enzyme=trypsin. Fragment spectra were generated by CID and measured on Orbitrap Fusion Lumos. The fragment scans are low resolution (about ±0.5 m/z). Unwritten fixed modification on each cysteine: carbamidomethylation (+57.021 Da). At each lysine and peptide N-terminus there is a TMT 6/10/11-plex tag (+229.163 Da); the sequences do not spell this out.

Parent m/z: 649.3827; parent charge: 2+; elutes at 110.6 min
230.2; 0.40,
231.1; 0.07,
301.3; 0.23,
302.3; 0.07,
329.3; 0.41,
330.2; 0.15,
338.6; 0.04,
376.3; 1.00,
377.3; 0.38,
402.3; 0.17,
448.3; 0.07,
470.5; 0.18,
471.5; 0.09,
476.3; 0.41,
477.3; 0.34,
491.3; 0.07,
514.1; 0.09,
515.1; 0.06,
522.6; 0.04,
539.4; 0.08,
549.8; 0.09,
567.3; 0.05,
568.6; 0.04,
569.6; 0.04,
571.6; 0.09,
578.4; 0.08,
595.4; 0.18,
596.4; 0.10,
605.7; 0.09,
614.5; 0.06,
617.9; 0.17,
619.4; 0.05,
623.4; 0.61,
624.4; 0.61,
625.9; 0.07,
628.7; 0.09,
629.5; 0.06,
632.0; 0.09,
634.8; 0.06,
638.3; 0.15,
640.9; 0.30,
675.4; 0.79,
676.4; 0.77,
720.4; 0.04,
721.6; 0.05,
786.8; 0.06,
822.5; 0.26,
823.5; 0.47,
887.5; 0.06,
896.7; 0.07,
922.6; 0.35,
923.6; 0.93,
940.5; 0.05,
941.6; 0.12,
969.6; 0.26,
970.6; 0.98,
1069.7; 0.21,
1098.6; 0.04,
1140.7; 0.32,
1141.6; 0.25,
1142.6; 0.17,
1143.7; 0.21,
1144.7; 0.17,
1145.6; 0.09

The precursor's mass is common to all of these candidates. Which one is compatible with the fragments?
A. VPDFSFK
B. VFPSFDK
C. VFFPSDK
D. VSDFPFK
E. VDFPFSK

C. Matched fragment ions of the b and y series: 4 for A, 8 for B, 12 for C, 4 for D and 4 for E.

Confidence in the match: confident, 99%
Peak annotations: a1 301.3, b1 329.3, y1 376.3, a2 448.3, b2 476.3, y2 491.3, y3 578.4, a3 595.4, b3 623.4, y4 675.4, b4 720.4, y5 822.5, b6 922.6, y6 969.6